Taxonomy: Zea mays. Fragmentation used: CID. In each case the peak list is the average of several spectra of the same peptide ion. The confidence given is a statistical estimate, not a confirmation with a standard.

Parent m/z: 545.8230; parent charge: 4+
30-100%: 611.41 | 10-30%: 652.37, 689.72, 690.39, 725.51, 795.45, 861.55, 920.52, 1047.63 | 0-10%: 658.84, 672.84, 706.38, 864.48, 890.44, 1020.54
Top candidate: IINLHDVTNIWHIPLLLR
How sure: fairly high
Other candidates: none
Mods: none; Elemental formula: C103H166N28O24
Fragment matches: y5 = 611.41 | y7 = 861.55 | y13 2+ = 795.45 | y17 3+ = 689.72 | y8 = 1047.63 | y15 2+ = 920.52 | b9 = 1020.54 | b6 = 706.38